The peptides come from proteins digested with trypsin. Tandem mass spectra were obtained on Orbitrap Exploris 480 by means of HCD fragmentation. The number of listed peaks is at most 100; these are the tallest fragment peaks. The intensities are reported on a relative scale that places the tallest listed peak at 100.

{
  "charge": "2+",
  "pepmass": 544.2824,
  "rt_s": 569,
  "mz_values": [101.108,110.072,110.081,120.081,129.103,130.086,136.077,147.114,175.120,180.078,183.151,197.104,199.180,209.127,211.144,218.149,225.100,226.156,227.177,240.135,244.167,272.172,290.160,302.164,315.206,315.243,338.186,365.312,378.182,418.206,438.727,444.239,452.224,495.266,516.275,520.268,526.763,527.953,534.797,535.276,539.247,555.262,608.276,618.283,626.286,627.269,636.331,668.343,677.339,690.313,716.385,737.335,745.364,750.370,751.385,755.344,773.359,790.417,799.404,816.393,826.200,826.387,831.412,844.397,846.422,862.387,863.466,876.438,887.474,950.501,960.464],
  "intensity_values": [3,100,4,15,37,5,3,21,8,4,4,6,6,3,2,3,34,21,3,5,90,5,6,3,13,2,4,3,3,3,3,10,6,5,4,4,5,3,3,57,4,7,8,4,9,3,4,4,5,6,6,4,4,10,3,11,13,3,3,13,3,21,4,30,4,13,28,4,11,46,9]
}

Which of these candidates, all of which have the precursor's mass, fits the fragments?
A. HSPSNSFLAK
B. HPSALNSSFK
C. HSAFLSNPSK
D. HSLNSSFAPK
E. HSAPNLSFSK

Choice D (HSLNSSFAPK). Matching b and y ions: 5 for A, 2 for B, 4 for C, 14 for D and 4 for E.

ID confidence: high, 99%
Peak annotations:
110.07 Imm-H
244.17 y2
535.28 precursor-H2O++
950.50 y9
129.10 y1-H2O
225.10 b2
844.40 b8
863.47 y8
147.11 y1
226.16 y2-H2O
826.39 b8-H2O
120.08 Imm-F
315.21 y3
773.36 b7
755.34 b7-H2O
750.37 y7
626.29 b6
608.28 b6-H2O
452.22 b4
197.10 a2
130.09 y1-NH3
636.33 y6
338.19 b3
846.42 y8-NH3
539.25 b5
745.36 a7
101.11 Imm-K
378.18 b7-H2O++